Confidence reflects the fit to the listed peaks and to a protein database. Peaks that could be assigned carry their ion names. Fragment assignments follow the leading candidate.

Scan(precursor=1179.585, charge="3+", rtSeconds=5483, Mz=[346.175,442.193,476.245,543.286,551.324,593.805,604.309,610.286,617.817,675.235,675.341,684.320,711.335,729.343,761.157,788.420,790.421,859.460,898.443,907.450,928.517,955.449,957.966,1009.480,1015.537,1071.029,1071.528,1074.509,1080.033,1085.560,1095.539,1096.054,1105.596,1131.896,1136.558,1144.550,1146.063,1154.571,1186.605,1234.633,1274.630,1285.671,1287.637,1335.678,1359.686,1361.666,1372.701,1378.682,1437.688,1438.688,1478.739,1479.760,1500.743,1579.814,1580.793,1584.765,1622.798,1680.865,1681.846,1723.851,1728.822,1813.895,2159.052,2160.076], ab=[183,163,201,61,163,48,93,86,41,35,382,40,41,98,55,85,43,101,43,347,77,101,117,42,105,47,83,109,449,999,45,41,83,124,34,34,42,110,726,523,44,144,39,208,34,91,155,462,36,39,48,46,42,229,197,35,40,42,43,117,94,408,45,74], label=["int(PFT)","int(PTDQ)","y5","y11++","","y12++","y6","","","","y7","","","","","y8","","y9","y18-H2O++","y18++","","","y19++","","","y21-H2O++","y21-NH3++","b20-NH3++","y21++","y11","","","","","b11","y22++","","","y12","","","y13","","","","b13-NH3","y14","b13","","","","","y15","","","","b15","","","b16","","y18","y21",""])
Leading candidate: [+43.0058]-TPKPVEPAASDLEPFTPTDQSVTPEAIAQGGQSK (confidence 90%)
Modifications: carbamylation on the N-terminus
Source protein: Mediator of DNA damage checkpoint protein 1 (MDC1, Q14676)
Location: 1649-1682
Precursor neutral mass: 3535.733 Da
Residues whose order the peaks leave open: T1-D11, P14-F15, P17-D19, P24-E25, G30-K34

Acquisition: The sample was sourced from Homo sapiens. The sample: strain: U2OS; treatment: hydroxyurea; time: 2 h; extract: His10-SUMO-2 conjugate purification (denaturing). Digestion: trypsin. Precursors were fragmented using HCD.